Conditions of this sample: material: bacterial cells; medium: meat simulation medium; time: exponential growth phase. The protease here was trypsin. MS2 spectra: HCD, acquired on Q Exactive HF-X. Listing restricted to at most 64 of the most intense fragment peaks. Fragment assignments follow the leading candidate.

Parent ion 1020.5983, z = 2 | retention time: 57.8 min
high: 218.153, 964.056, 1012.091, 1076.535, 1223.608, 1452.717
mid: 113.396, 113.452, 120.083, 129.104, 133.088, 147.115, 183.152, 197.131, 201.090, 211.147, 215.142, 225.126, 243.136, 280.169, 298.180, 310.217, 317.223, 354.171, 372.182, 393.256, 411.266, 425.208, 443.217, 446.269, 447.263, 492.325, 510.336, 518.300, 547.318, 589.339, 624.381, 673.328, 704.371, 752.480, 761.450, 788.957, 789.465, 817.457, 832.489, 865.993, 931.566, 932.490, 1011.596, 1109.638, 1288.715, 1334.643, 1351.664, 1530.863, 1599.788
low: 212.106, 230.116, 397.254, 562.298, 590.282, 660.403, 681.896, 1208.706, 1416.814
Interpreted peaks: y1 +K (147.115) | y2 +A (218.153) | y3 +V (317.223) | y4 +E (446.269) | y5 +T (547.318) | y6 +L (660.403) | y7 +T (761.450) | y8 +A (832.489) | y9 +V (931.566) | y12 +DEI (1288.715) | y13 +K (1416.814) | y14 +N (1530.863) | y16(2+) +TV (865.993) | y18(2+) +PV (964.056) | b2 +IP (211.147) | b3 +V (310.217) | b4 +T (411.266) | b5 +V (510.336) | b6 +N (624.381) | b7 +K (752.480) | b10 +DEI (1109.638) | b11 +V (1208.706) | y1-H2O (129.104) | b4-H2O (393.256) | b5-H2O (492.325) | b13-H2O(2+) (681.896) | b15-H2O(2+) (788.957) | a2 (183.152) | parent-H2O(2+) (1011.596) | parent-NH3(2+) (1012.091) | int PVT-H2O (280.169) | int PVT (298.180) | b15-H2O(2+) M+1 (789.465)
Leading candidate: IPVTVNKDEIVATLTEVAK [0.99]
Mods: none
Formula: C91H158N22O30
Monoisotopic mass: 2039.1514 Da
Precursor error: +15.0 ppm
Bonds covered: 16 of 18
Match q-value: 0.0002
Observed mass: 2039.182 Da
Further peaks fit a co-eluting peptide: ELEAFTQFGSDLDAATQAK, 2+, precursor 1021.50. Ions: b2 (243.136) | b3 (372.182) | b4 (443.217) | y4 (447.263) | y5 (518.300) | y6 (589.339) | y7 (704.371) | y8 (817.457) | y11 (1076.535) | y12 (1223.608) | y13 (1351.664) | y14 (1452.717) | y15 (1599.788)